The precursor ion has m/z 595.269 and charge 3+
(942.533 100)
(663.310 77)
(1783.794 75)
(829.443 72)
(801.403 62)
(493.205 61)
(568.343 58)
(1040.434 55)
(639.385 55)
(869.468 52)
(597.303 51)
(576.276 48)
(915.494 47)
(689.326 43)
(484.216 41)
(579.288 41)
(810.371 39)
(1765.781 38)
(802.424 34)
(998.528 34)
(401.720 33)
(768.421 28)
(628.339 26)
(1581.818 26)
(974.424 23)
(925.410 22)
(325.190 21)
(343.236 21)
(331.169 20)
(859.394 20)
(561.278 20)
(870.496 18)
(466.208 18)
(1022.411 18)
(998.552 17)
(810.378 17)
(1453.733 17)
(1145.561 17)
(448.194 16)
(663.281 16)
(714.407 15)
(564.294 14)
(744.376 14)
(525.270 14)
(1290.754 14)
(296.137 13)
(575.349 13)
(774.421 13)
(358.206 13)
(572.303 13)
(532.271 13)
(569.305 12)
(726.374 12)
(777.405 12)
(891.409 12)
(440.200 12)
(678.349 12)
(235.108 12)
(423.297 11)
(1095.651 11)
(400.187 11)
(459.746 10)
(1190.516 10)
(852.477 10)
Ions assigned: y4 (576.276), y5 (663.310), y6 (810.378), y7 (925.410), y8 (1040.434), b2 (296.137), b4 (484.216), b5 (597.303), b6 (744.376), b7 (859.394), b8 (974.424), y8-H2O (1022.411), b4-H2O (466.208), b5-H2O (579.288), b10-H2O (1190.516), a5 (569.305), precursor (1783.794)
Match: H[+57.0215]TTSIFDDFSHYEK, 0.55; [+57.0215]-HTTSIFDDFSHYEK, 0.15
Localization is not certain.
Measured neutral mass: 1782.785 Da

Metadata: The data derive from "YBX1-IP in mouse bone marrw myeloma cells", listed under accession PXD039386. The sample is from Mus musculus. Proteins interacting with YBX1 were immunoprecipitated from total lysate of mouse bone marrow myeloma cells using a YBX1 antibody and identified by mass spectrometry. Digestion enzyme: trypsin. Peptides were fragmented with CID and the spectra were recorded on Q Exactive HF.